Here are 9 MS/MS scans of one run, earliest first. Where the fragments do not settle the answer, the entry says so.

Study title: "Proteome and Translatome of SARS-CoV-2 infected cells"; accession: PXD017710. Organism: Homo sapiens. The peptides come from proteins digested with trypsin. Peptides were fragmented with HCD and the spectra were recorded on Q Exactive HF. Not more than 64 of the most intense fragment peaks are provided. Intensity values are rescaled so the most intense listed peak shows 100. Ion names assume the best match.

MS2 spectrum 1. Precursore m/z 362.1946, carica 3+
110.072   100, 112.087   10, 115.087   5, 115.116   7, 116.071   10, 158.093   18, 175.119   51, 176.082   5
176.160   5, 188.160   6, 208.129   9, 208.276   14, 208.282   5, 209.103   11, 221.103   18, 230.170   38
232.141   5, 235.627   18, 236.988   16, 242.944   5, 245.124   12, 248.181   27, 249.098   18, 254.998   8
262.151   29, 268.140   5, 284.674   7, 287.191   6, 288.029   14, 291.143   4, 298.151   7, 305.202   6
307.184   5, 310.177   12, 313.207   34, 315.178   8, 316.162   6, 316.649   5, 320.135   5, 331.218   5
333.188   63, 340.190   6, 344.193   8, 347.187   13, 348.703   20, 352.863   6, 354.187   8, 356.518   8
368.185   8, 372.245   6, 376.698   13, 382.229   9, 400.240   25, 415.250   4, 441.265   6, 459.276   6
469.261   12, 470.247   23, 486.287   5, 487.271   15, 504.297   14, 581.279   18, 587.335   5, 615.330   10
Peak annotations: 175.12 y1 +R; 262.15 y2 +S; 333.19 y3 +A; 470.25 y4 +H; 235.63 y4++; 331.22 b1 +[TMT6plex]-T; 400.24 b2 +S[Dehydrated]; 487.27 b3 +S; 615.33 b4 +Q; 376.70 b5++ +H; 158.09 y1-NH3; 245.12 y2-NH3; 315.18 y3-H2O; 316.16 y3-NH3; 581.28 y5-NH3; 291.14 y5-NH3++; 382.23 b2-H2O; 469.26 b3-H2O; 368.19 b5-NH3++; 372.25 a2; 459.28 a3; 587.34 a4; 356.52 parent-NH3+++; 209.10 internal HA; 110.07 immonium H; 112.09 immonium R-NH3; 230.17 intact tag
Proposed peptide: [TMT6plex]-TS[Dehydrated]SQHASR - leaning; alternatively [TMT6plex]-T[Dehydrated]SSQHASR - doubtful; alternatively [TMT6plex]-TSS[Dehydrated]QHASR - doubtful
Localization is not certain.
Protein: Golgi-specific brefeldin A-resistance guanine nucleotide exchange factor 1 (GBF1, Q92538)

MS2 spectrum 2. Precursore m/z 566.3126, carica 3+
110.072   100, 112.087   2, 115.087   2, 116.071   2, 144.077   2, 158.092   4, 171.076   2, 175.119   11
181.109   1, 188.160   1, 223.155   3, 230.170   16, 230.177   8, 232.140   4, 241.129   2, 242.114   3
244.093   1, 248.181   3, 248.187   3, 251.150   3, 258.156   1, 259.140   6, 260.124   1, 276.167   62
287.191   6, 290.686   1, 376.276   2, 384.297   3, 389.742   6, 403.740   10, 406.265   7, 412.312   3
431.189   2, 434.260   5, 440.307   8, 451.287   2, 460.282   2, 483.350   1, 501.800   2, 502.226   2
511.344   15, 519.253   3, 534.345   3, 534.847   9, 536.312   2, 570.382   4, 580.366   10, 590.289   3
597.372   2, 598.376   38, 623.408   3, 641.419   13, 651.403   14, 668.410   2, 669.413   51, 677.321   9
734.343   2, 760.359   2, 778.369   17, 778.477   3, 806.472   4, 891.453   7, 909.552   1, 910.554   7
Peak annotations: 175.12 y1 +R; 276.17 y2 +T; 519.25 y5 +AGD; 590.29 y6 +A; 677.32 y7 +S; 778.37 y8 +T; 891.45 y9 +L; 440.31 b2 +[TMT6plex]-PL; 511.34 b3 +A; 598.38 b4 +S; 669.41 b5 +A; 806.47 b6 +H; 403.74 b6++; 460.28 b7++ +L; 158.09 y1-NH3; 258.16 y2-H2O; 259.14 y2-NH3; 431.19 y4-NH3; 502.23 y5-NH3; 760.36 y8-H2O; 580.37 b4-H2O; 651.40 b5-H2O; 501.80 b8-H2O++; 412.31 a2; 483.35 a3; 570.38 a4; 641.42 a5; 778.48 a6; 223.16 internal HL-CO; 242.11 internal TSA-H2O; 244.09 internal AGD; 251.15 internal HL; 260.12 internal TSA; 110.07 immonium H; 112.09 immonium R-NH3; 230.17 intact tag
Proposed peptide: [TMT6plex]-PLASAHLTSAAGDTR - confident
Precursor mass error: +3.1 ppm
Backbone bonds with an ion: 11 of 14
Protein: Golgi-specific brefeldin A-resistance guanine nucleotide exchange factor 1 (GBF1, Q92538)
Residues the ladder does not order: P1-L2, A11-D13

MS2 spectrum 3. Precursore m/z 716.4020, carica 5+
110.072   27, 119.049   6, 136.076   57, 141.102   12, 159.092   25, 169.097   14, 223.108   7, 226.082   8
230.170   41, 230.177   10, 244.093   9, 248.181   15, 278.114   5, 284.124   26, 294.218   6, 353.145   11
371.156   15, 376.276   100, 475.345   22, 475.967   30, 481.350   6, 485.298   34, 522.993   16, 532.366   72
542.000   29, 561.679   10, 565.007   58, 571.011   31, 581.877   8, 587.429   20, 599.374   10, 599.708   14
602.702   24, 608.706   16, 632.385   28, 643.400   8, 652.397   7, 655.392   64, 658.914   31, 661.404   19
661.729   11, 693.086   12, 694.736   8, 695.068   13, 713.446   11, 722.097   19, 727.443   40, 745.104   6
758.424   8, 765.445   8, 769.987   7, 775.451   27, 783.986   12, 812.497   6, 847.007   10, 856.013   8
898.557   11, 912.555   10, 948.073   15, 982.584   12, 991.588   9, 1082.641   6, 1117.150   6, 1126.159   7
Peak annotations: 376.28 y1 +K[TMT6plex]; 475.35 y2 +V; 532.37 y3 +G; 661.40 y4 +E; 775.45 y5 +N; 587.43 b1 +[TMT6plex]-K[TMT6plex]; 294.22 b1++; 581.88 b7++; 658.91 b9++ +PG; 727.44 b10++ +H; 485.30 b10+++; 783.99 b11++ +L; 522.99 b11+++; 812.50 b12++ +G; 542.00 b12+++; 856.01 b13++ +S; 571.01 b13+++; 912.56 b14++ +L; 608.71 b14+++; 948.07 b15++ +A; 632.39 b15+++; 991.59 b16++ +S; 643.40 y4-H2O; 758.42 y5-NH3; 847.01 b13-H2O++; 982.58 b16-H2O++; 1082.64 b18-H2O++; 1126.16 b19-H2O++; 141.10 internal AP-CO; 169.10 internal AP; 226.08 internal NE-H2O; 244.09 internal NE; 278.11 internal YN; 284.12 internal PAD; 371.16 internal SPAD; 110.07 immonium H; 136.08 immonium Y; 230.17 intact tag
Proposed peptide: [TMT6plex]-K[TMT6plex]PPRPGAPGHLGSLASLSSPADSYNEGVK[TMT6plex] picked at isotope +1 - confident
Backbone bonds with an ion: 15 of 28
Protein: Focal adhesion kinase 1 (PTK2, Q05397)
Residues the ladder does not order: P2-A7, P8-G9, L17-Y24

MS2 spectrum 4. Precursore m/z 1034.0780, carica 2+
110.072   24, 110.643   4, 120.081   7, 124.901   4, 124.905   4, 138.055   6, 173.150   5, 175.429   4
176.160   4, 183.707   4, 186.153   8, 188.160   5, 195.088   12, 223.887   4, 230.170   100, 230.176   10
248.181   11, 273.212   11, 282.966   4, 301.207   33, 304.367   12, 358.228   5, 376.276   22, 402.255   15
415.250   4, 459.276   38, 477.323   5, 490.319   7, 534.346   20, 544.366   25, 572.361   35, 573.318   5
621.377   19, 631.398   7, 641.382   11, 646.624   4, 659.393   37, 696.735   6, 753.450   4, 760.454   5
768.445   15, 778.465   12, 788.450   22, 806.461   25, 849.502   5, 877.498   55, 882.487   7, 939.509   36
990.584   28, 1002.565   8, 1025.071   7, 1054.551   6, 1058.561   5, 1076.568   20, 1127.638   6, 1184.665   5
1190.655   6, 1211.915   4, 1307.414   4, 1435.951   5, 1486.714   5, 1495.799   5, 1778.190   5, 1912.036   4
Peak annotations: 376.28 y1 +K[TMT6plex]; 477.32 y2 +T; 534.35 y3 +G; 621.38 y4 +S; 768.45 y5 +F; 882.49 y6 +N; 939.51 y7 +G; 1076.57 y8 +H; 301.21 b1 +[TMT6plex]-A; 402.26 b2 +T; 459.28 b3 +G; 572.36 b4 +I; 659.39 b5 +S; 806.46 b6 +F; 877.50 b7 +A; 990.58 b8 +I; 1127.64 b9 +H; 1184.67 b10 +G; 1058.56 y8-H2O; 641.38 b5-H2O; 788.45 b6-H2O; 273.21 a1; 544.37 a4; 631.40 a5; 778.47 a6; 849.50 a7; 1025.07 parent-NH3++; 195.09 internal HG; 110.07 immonium H; 120.08 immonium F; 230.17 intact tag
Proposed peptide: [TMT6plex]-ATGISFAIHGNFSGTK[TMT6plex] picked at isotope +1 - confident
Backbone bonds with an ion: 15 of 15
Protein: Splicing factor 3B subunit 3 (SF3B3, Q15393)
Residues the ladder does not order: none

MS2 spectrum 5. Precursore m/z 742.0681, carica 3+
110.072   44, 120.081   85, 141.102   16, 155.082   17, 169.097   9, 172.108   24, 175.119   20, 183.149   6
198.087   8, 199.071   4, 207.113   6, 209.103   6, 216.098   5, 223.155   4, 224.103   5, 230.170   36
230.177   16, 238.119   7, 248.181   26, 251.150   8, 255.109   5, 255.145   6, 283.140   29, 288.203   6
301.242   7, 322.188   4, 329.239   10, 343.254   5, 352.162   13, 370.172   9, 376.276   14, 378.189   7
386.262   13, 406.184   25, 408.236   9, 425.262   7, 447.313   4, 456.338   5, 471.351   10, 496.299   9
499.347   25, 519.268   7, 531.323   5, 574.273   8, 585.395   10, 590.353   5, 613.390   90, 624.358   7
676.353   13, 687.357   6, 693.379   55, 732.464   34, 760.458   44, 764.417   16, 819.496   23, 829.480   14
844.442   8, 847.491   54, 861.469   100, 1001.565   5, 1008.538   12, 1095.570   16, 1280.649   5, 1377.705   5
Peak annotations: 175.12 y1 +R; 288.20 y2 +L; 425.26 y3 +H; 496.30 y4 +A; 624.36 y5 +Q; 693.38 y6 +S[Dehydrated]; 764.42 y7 +A; 861.47 y8 +P; 1008.54 y9 +F; 1095.57 y10 +S; 1280.65 y12 +GQ; 1377.71 y13 +P; 329.24 b1 +[TMT6plex]-V; 386.26 b2 +G; 499.35 b3 +L; 613.39 b4 +N; 760.46 b5 +F; 847.49 b6 +S; 1001.57 b8 +PG; 408.24 y3-NH3; 676.35 y6-NH3; 844.44 y8-NH3; 829.48 b6-H2O; 301.24 a1; 471.35 a3; 585.40 a4; 732.46 a5; 819.50 a6; 141.10 internal PA-CO; 155.08 internal PG; 169.10 internal PA; 198.09 internal S[Dehydrated]Q; 209.10 internal AH; 216.10 internal QS; 223.16 internal HL-CO; 238.12 internal PAS[Dehydrated]; 251.15 internal HL; 283.14 internal PGQ; 322.19 internal AHL; 370.17 internal SPGQ; 406.18 internal S[Dehydrated]QAH; 574.27 internal PAS[Dehydrated]QAH; 110.07 immonium H; 120.08 immonium F; 230.17 intact tag
Proposed peptide: [TMT6plex]-VGLNFSPGQSFPAS[Dehydrated]QAHLR - fairly confident
Precursor mass error: +3.3 ppm
Backbone bonds with an ion: 18 of 18
Protein: Alpha-2-macroglobulin (A2M, Q7SIH1)
Residues the ladder does not order: none

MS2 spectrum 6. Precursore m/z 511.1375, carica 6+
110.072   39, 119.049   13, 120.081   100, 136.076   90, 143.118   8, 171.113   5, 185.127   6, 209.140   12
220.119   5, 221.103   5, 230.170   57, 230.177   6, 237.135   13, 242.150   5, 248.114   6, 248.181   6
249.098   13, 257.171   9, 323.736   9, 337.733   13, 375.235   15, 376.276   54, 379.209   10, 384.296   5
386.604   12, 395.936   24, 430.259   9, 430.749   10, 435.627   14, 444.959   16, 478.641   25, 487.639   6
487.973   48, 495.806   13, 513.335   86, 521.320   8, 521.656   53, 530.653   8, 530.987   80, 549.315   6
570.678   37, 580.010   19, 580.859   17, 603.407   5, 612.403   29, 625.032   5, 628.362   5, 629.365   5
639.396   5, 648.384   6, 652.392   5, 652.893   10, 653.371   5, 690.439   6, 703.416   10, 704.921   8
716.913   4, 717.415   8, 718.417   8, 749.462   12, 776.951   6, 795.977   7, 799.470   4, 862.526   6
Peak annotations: 376.28 y1 +K[TMT6plex]; 513.34 y2 +H; 257.17 y2++; 612.40 y3 +V; 749.46 y4 +H; 375.24 y4++; 495.81 y6++ +LQ; 580.86 y8++ +GL; 337.73 b2++ +[TMT6plex]-SK[TMT6plex]; 395.94 b5+++ +PGK[TMT6plex]; 444.96 b6+++ +F; 487.97 b7+++ +E; 795.98 b8++ +E; 530.99 b8+++; 580.01 b9+++ +F; 653.37 b11+++ +YG; 430.75 y5-NH3++; 143.12 internal GL-CO; 171.11 internal GL; 209.14 internal HV-CO; 237.14 internal HV; 242.15 internal LQ; 379.21 internal LQH; 110.07 immonium H; 120.08 immonium F; 136.08 immonium Y; 230.17 intact tag
Proposed peptide: [TMT6plex]-SK[TMT6plex]PGK[TMT6plex]FEEFYGLLQHVHK[TMT6plex] picked at isotope +1 - confident
Backbone bonds with an ion: 13 of 17
Protein: Partitioning defective 6 homolog beta (PARD6B, Q9BYG5)
Residues the ladder does not order: S1-K2, P3-K5, L13-Q14

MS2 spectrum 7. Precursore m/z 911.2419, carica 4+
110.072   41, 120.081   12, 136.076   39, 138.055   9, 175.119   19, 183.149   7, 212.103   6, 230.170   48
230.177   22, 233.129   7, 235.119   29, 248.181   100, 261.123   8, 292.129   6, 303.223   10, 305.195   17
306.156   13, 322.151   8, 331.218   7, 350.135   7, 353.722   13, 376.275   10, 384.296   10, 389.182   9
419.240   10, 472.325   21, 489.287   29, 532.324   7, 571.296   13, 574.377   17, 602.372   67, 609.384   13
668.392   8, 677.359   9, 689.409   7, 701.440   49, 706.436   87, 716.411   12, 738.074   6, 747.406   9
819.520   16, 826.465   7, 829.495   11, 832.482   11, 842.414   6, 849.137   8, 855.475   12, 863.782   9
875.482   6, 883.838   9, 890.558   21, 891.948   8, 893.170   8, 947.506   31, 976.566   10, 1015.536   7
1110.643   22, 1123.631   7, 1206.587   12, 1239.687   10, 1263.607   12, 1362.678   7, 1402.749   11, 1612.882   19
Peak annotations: 175.12 y1 +R; 331.22 b1 +[TMT6plex]-T; 489.29 b3 +TG; 602.37 b4 +I; 701.44 b5 +V; 738.07 b15+++; 1612.88 b21++; 303.22 a1; 574.38 a4; 110.07 immonium H; 120.08 immonium F; 136.08 immonium Y; 230.17 intact tag
Proposed peptide: [TMT6plex]-TTGIVETHFTFK[TMT6plex]DLYFK[TMT6plex]M[Oxidation]FDVGGQR picked at isotope +1 - leaning

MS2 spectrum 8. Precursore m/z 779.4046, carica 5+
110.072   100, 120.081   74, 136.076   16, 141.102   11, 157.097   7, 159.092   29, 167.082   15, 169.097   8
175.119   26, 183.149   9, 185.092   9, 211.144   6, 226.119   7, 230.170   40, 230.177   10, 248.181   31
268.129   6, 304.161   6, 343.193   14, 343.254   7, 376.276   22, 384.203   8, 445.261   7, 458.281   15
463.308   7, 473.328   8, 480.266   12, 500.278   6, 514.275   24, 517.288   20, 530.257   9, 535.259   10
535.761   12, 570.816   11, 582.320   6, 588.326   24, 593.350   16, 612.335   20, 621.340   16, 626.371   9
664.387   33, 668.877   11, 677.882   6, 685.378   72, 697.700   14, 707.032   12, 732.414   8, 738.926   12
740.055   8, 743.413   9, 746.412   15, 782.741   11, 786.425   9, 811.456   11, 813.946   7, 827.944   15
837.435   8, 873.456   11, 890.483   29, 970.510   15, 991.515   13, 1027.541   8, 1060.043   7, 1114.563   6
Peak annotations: 175.12 y1 +R; 517.29 y4 +GWV; 588.33 y5 +A; 685.38 y6 +P; 343.19 y6++; 786.43 y7 +T; 873.46 y8 +S; 970.51 y9 +P; 1114.56 y11 +GS; 343.25 b1 +[TMT6plex]-L; 458.28 b2 +D; 743.41 b5 +SPT; 890.48 b6 +F; 1027.54 b7 +H; 514.28 b7++; 570.82 b8++ +L; 621.34 b9++ +T; 677.88 b10++ +L; 746.41 b11++ +H; 827.94 b12++ +Y; 991.52 b15++ +PTE; 1060.04 b16++ +H; 707.03 b16+++; 740.06 b17+++ +V; 782.74 b18+++ +Q; 612.34 b9-H2O++; 668.88 b10-H2O++; 141.10 internal PA-CO; 157.10 internal VG; 167.08 internal SP-H2O; 169.10 internal PA; 185.09 internal SP; 226.12 internal PAG; 110.07 immonium H; 120.08 immonium F; 136.08 immonium Y; 159.09 immonium W; 230.17 intact tag
Proposed peptide: [TMT6plex]-LDSPTFHLTLHYPTEHVQFWVGSPSTPAGWVR picked at isotope +1 - confident
Backbone bonds with an ion: 22 of 31
Protein: Basal cell adhesion molecule (BCAM, P50895)
Residues the ladder does not order: S3-T5, P13-E15, F19-V21, G22-S23, G29-V31

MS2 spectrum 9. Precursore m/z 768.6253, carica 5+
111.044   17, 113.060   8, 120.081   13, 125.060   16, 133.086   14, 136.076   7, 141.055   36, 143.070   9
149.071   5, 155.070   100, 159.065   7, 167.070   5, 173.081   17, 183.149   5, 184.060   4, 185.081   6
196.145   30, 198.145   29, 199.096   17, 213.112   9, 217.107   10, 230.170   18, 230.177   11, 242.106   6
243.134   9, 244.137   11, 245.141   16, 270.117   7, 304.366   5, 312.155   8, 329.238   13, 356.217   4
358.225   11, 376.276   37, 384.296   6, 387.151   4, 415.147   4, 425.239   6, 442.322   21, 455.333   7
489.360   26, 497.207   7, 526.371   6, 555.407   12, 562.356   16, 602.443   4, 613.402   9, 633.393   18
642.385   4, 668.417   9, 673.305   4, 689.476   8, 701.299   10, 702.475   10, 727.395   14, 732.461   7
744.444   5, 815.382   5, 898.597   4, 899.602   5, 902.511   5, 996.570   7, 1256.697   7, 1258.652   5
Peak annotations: 376.28 y1 +K[TMT6plex]; 329.24 b1 +[TMT6plex]-V; 442.32 b2 +L; 555.41 b3 +I; 702.48 b4 +F; 898.60 b6 +PV; 562.36 y3-H2O; 120.08 immonium F; 230.17 intact tag; 899.60 b6 isotope
Proposed peptide: [TMT6plex]-VLIFPVVQQFTEAFVQALQIPDGPTSDSGFK[TMT6plex] picked at isotope +2 - tentative